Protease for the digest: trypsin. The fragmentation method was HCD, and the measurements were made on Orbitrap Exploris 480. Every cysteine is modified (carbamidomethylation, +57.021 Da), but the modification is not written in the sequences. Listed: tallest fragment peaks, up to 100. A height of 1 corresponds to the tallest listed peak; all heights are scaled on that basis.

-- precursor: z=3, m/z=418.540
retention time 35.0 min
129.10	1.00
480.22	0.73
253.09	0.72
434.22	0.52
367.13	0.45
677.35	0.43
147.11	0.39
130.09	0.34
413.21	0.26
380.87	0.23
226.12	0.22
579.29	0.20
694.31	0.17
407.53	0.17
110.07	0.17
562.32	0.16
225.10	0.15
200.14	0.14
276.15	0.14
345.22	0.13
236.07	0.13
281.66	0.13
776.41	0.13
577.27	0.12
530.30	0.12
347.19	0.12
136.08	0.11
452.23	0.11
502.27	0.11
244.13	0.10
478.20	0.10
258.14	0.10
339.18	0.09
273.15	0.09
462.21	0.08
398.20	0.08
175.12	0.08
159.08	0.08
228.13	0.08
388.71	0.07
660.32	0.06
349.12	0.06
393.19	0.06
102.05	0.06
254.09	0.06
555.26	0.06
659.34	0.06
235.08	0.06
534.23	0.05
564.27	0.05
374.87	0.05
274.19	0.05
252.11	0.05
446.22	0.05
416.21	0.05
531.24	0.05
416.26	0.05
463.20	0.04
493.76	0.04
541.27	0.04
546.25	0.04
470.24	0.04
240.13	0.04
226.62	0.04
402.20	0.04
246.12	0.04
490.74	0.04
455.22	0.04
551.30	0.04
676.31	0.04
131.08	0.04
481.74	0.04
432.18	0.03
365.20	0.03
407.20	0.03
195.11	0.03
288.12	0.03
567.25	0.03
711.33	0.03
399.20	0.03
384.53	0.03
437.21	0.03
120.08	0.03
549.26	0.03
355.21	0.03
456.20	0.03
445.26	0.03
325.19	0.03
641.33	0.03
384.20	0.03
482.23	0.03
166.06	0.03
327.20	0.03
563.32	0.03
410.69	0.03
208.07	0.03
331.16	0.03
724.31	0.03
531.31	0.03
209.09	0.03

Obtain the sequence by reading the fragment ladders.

The precursor at m/z 418.540, charge 3+, has a neutral mass of 1252.598 Da.

y ions in order from the C-terminus, measured from water plus a proton (19.018):
y1 175.12: +156.10 = R
y2 274.19: +99.07 = V
y3 345.22: +71.03 = A
y4 416.26: +71.04 = A
y5 530.30: +114.04 = N
y6 677.35: +147.05 = M(+15.99)
y7 776.41: +99.06 = V
Whole peptide (MH+) minus the last y ion: 477.20 = a gap (residues unknown)

b series (read from the N-terminus; start 1.007, a proton):
b2 253.09: +252.08 = a gap that may be D + H (this step gives no order)
b4 478.20: +225.11 = a gap that may be P + Q (this step gives no order)
b5 577.27: +99.07 = V
b6 724.31: +147.04 = M(+15.99)

Combined: (252.08 Da)(225.11 Da)VM[Oxidation]NAAVR. These steps give only the mass of each gap.

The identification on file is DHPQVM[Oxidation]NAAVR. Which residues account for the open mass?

Gap 252.08 -> DH (252.086)
Gap 225.11 -> PQ (225.111)
The peptide's calculated mass is 1252.598 Da.

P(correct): 99%
Fragment annotation:
110.07: imm H
175.12: y1
225.10: a2
235.08: b2-H2O
253.09: b2
274.19: y2
325.19: int. PQV
339.18: y6²⁺
345.22: y3
388.71: y7²⁺
416.26: y4
478.20: b4
530.30: y5
531.24: b10-H2O²⁺
577.27: b5
660.32: y6-NH3
677.35: y6
724.31: b6
776.41: y7